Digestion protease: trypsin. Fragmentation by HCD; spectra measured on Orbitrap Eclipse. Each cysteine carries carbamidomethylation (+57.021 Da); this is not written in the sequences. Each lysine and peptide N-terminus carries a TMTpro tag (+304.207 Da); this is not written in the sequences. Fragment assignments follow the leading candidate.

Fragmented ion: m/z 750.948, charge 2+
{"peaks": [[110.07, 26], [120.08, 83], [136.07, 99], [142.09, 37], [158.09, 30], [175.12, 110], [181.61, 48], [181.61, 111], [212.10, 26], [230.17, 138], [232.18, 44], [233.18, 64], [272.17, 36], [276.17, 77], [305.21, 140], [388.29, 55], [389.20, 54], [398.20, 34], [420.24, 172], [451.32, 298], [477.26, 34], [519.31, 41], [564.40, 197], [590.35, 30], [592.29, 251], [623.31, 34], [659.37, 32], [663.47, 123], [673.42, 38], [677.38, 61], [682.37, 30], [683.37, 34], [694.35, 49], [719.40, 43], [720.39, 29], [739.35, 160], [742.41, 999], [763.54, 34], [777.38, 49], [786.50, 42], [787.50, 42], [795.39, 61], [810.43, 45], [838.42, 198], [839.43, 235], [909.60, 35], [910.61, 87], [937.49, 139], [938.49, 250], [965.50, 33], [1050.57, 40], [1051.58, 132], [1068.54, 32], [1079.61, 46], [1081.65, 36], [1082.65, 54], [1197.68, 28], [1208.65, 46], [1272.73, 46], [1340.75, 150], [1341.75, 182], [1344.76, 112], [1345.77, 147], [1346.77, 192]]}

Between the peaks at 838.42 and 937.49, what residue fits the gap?
Delta = 99.07; match: valine (V) (residue mass 99.07).

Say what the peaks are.
120.08 imm(F) | 305.21 tag ion | 420.24 b1 | 451.32 y1 | 477.26 b2 | 564.40 y2 | 592.29 b3 | 663.47 y3 | 739.35 b4 | 810.43 a5 | 838.42 b5 | 909.60 y5 | 937.49 b6 | 1050.57 b7 | 1081.65 y7

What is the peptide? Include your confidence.
DGDFVVLK (99%)

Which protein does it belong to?
tRNA (adenine(58)-N(1))-methyltransferase non-catalytic subunit TRM6 (TRMT6, Q9UJA5), residues 22 to 29.

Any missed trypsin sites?
No missed cleavages.